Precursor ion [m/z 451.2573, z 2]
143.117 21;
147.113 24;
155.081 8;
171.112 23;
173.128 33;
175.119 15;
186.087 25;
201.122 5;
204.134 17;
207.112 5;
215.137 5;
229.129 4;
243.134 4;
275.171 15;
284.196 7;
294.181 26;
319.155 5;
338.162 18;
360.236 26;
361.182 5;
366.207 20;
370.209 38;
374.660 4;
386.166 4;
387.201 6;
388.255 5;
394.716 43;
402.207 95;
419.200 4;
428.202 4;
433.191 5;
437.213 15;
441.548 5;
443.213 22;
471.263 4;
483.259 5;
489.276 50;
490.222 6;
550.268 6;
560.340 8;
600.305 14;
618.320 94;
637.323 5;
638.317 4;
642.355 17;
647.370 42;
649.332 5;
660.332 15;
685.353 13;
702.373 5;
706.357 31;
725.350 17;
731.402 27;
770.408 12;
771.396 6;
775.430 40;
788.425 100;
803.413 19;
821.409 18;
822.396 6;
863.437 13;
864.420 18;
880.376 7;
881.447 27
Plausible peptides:
#1 LGLEEGRK (confidence 99%)
Modifications: none; Error: -3.1 ppm; Explained intensity: 39%; Backbone bonds with an ion: 6 of 7; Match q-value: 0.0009; Observed mass: 900.500 Da
Matched peaks: 143.12 a2 | 147.11 y1 | 171.11 b2 | 284.20 b3 | 360.24 y3 | 366.21 y6(2+) | 394.72 y7(2+) | 471.26 y4-H2O | 489.28 y4 | 600.31 y5-H2O | 618.32 y5 | 731.40 y6 | 770.41 y7-H2O | 771.40 y7-NH3 | 788.43 y7
Probably co-isolated: GAGASATLAGK, 2+, precursor 452.25. Ions: 186.09 b3 | 204.13 y2 | 275.17 y3 | 388.26 y4 | 560.34 y6 | 647.37 y7 | 775.43 y9

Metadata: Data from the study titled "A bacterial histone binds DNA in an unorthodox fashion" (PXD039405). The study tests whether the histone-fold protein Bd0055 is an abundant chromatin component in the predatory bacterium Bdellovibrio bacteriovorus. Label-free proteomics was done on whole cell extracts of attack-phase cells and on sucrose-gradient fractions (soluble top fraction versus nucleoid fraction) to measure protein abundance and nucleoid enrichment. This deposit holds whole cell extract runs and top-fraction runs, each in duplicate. The sample: organism: Bdellovibrio bacteriovorus; material: cells; extract: whole cell extract; method: Q Exactive, HCD, 120 min gradient. Protease: trypsin. The spectra were recorded with HCD fragmentation.